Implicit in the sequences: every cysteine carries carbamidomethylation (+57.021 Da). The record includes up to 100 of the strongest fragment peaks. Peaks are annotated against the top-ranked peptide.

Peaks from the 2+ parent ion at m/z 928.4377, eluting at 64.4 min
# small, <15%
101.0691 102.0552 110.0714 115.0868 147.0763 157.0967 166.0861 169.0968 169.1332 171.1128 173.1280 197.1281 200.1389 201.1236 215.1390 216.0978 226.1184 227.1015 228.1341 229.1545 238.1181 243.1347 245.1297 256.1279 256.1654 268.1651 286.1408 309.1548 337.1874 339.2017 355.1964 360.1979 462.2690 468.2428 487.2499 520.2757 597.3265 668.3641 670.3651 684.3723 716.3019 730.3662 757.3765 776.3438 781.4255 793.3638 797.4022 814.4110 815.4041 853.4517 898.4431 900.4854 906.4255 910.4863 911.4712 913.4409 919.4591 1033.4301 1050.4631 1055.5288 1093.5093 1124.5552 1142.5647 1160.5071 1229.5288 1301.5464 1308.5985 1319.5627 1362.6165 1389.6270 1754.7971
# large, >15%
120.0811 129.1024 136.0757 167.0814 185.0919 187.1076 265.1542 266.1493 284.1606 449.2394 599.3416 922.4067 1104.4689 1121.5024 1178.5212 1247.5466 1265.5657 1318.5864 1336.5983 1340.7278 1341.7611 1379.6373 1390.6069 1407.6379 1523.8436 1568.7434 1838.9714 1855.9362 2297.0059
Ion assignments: {"y1": 166.0861, "y2": 265.1542, "y4": 449.2394, "y5": 520.2757, "b2": 228.1341, "b6": 793.3638, "b7": 922.4067, "b8": 1050.4631, "b9": 1121.5024, "b10": 1178.5212, "b11": 1265.5657, "b12": 1336.5983, "b13": 1407.6379, "b6-17": 776.3438, "b8-17": 1033.4301, "b9-17": 1104.4689, "b10-18": 1160.5071, "b11-18": 1247.5466, "b12-18": 1318.5864, "b12-17": 1319.5627, "b13-18": 1389.6270, "b13-17": 1390.6069, "a1": 101.0691, "a2": 200.1389, "a9": 1093.5093, "a12": 1308.5985, "a13": 1379.6373, "internal-AGS": 216.0978, "internal-APS-18": 238.1181, "internal-APS": 256.1279, "internal-PSV-18": 266.1493, "internal-PSV": 284.1606, "internal-APSV": 355.1964, "imm. E": 102.0552, "imm. F": 120.0811, "imm. Y": 136.0757}
Peptide call: QVMRDYEQAGSAAPSVF
Probability: 0.99
Molecular formula: C80H122N22O27S; Theoretical neutral mass: 1854.8570 Da; Precursor mass error: +2.0 ppm; Intensity explained: 45%; Bond coverage: 11 of 16; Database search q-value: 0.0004; Protein: Musculoskeletal embryonic nuclear protein 1 (Mustn1, Q99JI1); Neutral mass: 1854.861 Da

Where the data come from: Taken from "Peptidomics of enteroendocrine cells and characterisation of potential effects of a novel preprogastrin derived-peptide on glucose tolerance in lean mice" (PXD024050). The sample comes from Mus musculus. The experiment did not involve protease digestion of the sample. Instrument | Q Exactive.